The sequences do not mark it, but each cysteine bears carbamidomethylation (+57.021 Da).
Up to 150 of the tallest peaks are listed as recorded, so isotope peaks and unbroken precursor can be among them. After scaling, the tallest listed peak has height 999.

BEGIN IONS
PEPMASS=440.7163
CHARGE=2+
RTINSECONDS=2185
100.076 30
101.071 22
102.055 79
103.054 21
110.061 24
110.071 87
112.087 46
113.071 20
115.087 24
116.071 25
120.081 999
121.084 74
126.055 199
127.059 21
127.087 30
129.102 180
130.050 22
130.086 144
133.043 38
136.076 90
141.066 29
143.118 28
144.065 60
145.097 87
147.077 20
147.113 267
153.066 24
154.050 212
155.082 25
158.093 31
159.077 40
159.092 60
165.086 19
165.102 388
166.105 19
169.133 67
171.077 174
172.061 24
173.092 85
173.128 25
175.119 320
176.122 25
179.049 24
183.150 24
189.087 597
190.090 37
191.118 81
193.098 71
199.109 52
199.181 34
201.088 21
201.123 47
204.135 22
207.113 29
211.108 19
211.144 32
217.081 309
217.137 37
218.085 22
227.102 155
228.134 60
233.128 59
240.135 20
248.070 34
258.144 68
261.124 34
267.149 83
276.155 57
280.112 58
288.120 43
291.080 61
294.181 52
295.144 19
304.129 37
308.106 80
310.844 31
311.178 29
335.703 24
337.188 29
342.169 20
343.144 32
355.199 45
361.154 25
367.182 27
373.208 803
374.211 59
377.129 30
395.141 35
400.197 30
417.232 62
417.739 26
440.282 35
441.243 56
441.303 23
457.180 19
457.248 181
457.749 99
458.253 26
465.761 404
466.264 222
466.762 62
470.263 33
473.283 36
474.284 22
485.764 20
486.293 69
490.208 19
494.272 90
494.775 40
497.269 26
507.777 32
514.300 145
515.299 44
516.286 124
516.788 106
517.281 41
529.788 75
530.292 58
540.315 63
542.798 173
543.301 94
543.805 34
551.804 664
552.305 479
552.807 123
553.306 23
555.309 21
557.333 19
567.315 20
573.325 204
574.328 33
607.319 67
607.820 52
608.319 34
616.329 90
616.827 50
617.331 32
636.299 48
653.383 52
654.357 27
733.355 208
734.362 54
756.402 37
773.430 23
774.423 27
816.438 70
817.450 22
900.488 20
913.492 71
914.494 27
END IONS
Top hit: FCSLPEK, very strong, 99%
Chemical formula: C39H61N9O12S; Precursor mass error: +2.3 ppm; Share of listed intensity explained: 29%; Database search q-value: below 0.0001; Measured neutral mass: 879.418 Da
Peak identities:
102.055 imm E
120.081 imm F
121.084 imm F iso1
129.102 y1-H2O
130.086 y1-NH3
133.043 imm C(cam)
147.113 y1
258.144 y2-H2O
276.155 y2
280.112 a2
308.106 b2
343.144 int CSL-H2O
355.199 y3-H2O
361.154 int CSL
367.182 y6(2+)
373.208 y3
374.211 y3 iso1
377.129 b3-H2O
395.141 b3
486.293 y4
490.208 b4-H2O
555.309 y5-H2O
573.325 y5
574.328 y5 iso1
733.355 y6
734.362 y6 iso1

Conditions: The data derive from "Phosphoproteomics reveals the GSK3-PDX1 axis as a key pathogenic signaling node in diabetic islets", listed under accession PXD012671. The study covers Homo sapiens and Mus musculus. enzyme=trypsin. Mass spectrometer Q Exactive, fragmentation HCD.